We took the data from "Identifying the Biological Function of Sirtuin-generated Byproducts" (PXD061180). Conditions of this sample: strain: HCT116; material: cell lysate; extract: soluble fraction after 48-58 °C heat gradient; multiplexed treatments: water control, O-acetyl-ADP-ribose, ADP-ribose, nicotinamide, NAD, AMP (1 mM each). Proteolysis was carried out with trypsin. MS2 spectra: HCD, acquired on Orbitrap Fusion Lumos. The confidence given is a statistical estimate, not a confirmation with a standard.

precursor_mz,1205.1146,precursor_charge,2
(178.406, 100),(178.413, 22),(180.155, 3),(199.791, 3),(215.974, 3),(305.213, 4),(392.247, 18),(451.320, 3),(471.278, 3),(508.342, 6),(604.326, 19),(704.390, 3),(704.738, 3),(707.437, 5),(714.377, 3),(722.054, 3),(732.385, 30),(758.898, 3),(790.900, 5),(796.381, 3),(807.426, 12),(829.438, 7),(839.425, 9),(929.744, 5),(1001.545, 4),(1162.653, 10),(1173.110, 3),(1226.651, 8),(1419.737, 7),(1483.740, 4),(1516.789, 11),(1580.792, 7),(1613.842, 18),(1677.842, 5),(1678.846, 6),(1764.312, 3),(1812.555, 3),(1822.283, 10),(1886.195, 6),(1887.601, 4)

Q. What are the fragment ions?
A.
ion	m/z
y1	451.320
y2	508.342
y4	707.437
y6	1001.545
y8	1226.651
y10	1483.740
y11	1580.792
y11++	790.900
y12	1677.842
y12++	839.425
b1	392.247
b3	604.326
b4	732.385
b5	829.438
y8-CH4SO	1162.653
y10-CH4SO	1419.737
y11-CH4SO	1516.789
y11-CH4SO++	758.898
y12-CH4SO	1613.842
y12-CH4SO++	807.426
b4-H2O	714.377
a4	704.390
parent-CH4SO++	1173.110
whole tag	305.213
y12 isotope	1678.846

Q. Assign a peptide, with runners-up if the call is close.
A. {"(tmtpro)-SPDQPPPC(cam)PQFM(ox)AQGK(tmtpro)": "99%"}